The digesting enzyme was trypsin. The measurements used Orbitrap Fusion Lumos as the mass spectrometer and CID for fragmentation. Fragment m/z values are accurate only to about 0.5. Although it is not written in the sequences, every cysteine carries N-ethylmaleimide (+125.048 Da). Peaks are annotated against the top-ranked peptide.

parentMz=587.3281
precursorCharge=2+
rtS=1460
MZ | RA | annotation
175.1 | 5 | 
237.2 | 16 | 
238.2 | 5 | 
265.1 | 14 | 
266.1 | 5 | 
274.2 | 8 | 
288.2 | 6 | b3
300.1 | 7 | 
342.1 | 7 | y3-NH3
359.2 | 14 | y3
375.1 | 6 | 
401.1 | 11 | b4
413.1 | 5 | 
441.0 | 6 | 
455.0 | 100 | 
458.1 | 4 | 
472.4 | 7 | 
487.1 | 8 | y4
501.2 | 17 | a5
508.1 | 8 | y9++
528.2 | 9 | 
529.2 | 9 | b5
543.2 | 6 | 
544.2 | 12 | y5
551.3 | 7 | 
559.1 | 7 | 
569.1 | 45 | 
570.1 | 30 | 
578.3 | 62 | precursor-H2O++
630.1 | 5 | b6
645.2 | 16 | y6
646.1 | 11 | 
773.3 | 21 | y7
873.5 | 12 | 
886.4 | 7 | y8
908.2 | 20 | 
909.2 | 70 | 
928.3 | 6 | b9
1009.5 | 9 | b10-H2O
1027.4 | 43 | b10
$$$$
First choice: GTELQTGQLVK
ID confidence: almost certain, 99%
Modifications: none; Intensity explained: 39%; Order not fixed by the main ion series: G1-T2